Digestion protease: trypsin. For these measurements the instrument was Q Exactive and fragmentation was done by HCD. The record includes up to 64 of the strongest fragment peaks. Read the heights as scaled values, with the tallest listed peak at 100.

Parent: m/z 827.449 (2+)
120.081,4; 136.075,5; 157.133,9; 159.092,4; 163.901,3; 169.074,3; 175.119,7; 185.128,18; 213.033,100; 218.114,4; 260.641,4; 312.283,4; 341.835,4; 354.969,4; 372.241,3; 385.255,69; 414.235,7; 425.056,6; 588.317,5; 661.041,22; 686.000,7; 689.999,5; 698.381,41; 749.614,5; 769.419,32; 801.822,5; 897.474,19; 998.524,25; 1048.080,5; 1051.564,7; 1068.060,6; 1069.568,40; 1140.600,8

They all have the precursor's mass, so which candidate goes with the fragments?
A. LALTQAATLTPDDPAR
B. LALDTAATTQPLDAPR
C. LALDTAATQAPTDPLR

Final answer: C, LALDTAATQAPTDPLR. b and y ions that find a matching peak: 2 for A, 6 for B and 9 for C.

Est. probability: 0.90
Matched peaks:
- 157.133: a2
- 175.119: y1
- 185.128: b2
- 385.255: y3
- 698.381: y6
- 769.419: y7
- 897.474: y8
- 998.524: y9
- 1069.568: y10
- 1140.600: y11